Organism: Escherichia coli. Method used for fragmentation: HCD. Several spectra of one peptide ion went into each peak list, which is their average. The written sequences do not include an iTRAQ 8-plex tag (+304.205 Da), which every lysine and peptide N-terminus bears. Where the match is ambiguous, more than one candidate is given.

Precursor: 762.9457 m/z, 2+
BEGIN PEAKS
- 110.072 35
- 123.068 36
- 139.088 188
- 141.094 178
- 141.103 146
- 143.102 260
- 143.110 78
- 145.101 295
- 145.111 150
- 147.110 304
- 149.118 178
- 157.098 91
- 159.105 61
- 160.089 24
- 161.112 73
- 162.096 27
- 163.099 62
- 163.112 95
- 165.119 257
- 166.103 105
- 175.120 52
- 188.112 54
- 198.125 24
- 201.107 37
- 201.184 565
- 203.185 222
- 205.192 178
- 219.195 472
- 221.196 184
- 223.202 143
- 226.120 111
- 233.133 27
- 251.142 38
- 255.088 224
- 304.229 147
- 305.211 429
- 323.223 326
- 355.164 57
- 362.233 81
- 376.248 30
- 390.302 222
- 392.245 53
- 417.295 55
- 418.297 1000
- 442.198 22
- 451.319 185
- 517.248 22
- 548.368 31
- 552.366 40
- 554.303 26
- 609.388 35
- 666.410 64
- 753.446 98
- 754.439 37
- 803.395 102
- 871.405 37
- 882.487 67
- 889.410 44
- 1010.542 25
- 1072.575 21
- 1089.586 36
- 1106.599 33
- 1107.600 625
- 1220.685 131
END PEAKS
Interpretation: IPQESGGTK
Confidence: 99%
Chemical formula: C52[13C]14H113N17[15N]2O21
Intensity explained: 33%
Cleavages seen: 8 of 8
Protein match: DNA-directed RNA polymerase subunit beta' (rpoC, P0A8T7)
Protein positions: 1124-1132
Stretches of unproven order: none
Fragment matches:
BEGIN PEAKS
- 110.072 35 ?
- 123.068 36 ?
- 139.088 188 ?
- 141.094 178 ?
- 141.103 146 ?
- 143.102 260 ?
- 143.110 78 ?
- 145.101 295 ?
- 145.111 150 ?
- 147.110 304 ?
- 149.118 178 ?
- 157.098 91 ?
- 159.105 61 ?
- 160.089 24 ?
- 161.112 73 ?
- 162.096 27 ?
- 163.099 62 ?
- 163.112 95 ?
- 165.119 257 ?
- 166.103 105 ?
- 175.120 52 ?
- 188.112 54 ?
- 198.125 24 ?
- 201.107 37 ?
- 201.184 565 ?
- 203.185 222 ?
- 205.192 178 ?
- 219.195 472 ?
- 221.196 184 ?
- 223.202 143 ?
- 226.120 111 ?
- 233.133 27 ?
- 251.142 38 ?
- 255.088 224 ?
- 304.229 147 ?
- 305.211 429 whole tag
- 323.223 326 ?
- 355.164 57 internal PQE
- 362.233 81 ?
- 376.248 30 ?
- 390.302 222 a1
- 392.245 53 ?
- 417.295 55 ?
- 418.297 1000 b1
- 442.198 22 internal PQES
- 451.319 185 y1
- 517.248 22 ?
- 548.368 31 ?
- 552.366 40 y2
- 554.303 26 y8^2
- 609.388 35 y3
- 666.410 64 y4
- 753.446 98 y5
- 754.439 37 precursor-17^2
- 803.395 102 ?
- 871.405 37 ?
- 882.487 67 y6
- 889.410 44 ?
- 1010.542 25 y7
- 1072.575 21 ?
- 1089.586 36 y8-18
- 1106.599 33 ?
- 1107.600 625 y8
- 1220.685 131 ?
END PEAKS